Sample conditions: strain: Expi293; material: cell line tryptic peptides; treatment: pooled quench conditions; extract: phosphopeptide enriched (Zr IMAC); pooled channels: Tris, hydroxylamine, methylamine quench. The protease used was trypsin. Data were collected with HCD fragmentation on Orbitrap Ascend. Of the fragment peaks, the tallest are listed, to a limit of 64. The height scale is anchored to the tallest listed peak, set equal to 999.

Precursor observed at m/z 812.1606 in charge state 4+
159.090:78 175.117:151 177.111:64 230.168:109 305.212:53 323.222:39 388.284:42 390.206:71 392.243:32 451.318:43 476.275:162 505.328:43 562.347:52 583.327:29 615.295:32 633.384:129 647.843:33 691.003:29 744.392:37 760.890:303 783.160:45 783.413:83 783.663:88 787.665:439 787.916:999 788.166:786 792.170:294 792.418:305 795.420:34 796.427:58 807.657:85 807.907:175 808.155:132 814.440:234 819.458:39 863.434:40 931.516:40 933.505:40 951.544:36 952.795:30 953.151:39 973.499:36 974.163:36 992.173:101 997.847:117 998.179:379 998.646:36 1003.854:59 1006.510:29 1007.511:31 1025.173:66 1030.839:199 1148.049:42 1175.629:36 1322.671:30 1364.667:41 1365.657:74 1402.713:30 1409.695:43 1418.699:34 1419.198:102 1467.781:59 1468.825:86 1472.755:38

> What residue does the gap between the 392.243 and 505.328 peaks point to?
With a residue mass of 113.084, leucine or isoleucine (L/I) matches the gap of 113.085.

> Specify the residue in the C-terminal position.
Arginine, written R.

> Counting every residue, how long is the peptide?
A total of 22 residues.

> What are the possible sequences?
(tmtpro)-SLGAWNLENLRS(ph)PEEVDK(tmtpro)ESQR
Conf.: very strong, 99%

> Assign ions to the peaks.
787.92 = precursor-H3PO4^4 isotope | 788.17 = precursor-H3PO4^4 2nd isotope | 787.67 = precursor-H3PO4^4 | 760.89 = y10^2 | 814.44 = b12-H3PO4^2 | 807.91 = precursor-NH3^4 | 476.28 = y5^2 | 175.12 = y1 | 808.16 = precursor-NH3^4 isotope | 633.38 = b4 | 1419.20 = y21-H2O^2 isotope | 807.66 = precursor-H2O^4 | 159.09 = W immonium | 390.21 = y3 | 305.21 = whole tag | 562.35 = b3 | 505.33 = b2 | 1148.05 = b17^2 | 933.51 = b6 | 863.43 = b12^2 | 819.46 = b5 | 1175.63 = b8 | 951.54 = y5 | 1418.70 = y21-H2O^2 | 647.84 = y8^2 | 392.24 = b1 | 615.30 = y12^3 | 583.33 = y7^2 | 691.00 = y14^3

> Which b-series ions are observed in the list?
b1, b2, b3, b4, b5, b6, b8, b12 and b17.

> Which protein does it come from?
Nestin (NES, P48681, Homo sapiens), residues 894 to 915.

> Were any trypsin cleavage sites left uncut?
Yes, 2: after R11 and K18.

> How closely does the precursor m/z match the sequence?
Calculated m/z: 812.1666; error: -7.4 ppm.